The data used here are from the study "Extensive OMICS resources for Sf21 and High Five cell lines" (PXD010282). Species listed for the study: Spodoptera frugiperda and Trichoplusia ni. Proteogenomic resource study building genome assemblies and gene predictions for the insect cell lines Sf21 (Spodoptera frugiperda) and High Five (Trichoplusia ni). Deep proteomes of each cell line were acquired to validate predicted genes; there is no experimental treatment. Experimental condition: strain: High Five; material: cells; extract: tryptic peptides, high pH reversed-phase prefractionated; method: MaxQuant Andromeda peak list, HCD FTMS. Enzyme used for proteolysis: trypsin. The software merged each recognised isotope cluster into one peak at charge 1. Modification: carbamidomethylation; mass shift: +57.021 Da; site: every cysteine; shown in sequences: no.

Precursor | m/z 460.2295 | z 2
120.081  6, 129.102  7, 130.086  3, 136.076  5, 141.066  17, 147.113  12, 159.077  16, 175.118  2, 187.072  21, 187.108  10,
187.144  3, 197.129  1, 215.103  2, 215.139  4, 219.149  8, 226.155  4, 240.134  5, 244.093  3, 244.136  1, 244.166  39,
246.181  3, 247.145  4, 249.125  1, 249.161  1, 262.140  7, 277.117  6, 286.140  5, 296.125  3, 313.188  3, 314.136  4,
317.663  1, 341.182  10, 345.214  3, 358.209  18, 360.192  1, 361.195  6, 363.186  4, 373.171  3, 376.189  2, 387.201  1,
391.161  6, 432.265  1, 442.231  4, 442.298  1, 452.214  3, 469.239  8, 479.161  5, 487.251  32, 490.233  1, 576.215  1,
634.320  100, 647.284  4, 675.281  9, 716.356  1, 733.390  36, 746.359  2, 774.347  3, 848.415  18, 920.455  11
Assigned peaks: y5 = 634.32 | y2 = 244.17 | y6 = 733.39 | y4 = 487.25 | b2 = 187.07 | y3 = 358.21 | y7 = 848.42 | a2 = 159.08 | y1 = 147.11 | internal DV-CO = 187.11 | y3-NH3 = 341.18 | internal VF-CO = 219.15 | y4-H2O = 469.24 | y1-H2O = 129.10 | internal FEN = 391.16 | imm. F = 120.08 | internal FE = 277.12 | b3 = 286.14 | internal VF = 247.15 | y2-H2O = 226.16 | y1-NH3 = 130.09 | internal EN = 244.09 | internal VFE = 376.19 | internal DV = 215.10 | y5^2 = 317.66 | y6-NH3 = 716.36 | internal VFEN = 490.23 | internal FE-CO = 249.13
Leading candidate: ADVFENPK - 0.99
Mods: none
Monoisotopic mass: 918.4447 Da
Precursor mass error: -0.3 ppm
Share of listed intensity explained: 75%
Cleavages seen: 7 of 7
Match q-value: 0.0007
Protein: X-ray repair cross-complementing protein 6-like (LOC113494785, A0A7E5VL89)
Location: 454-461
Residues whose order the peaks leave open: none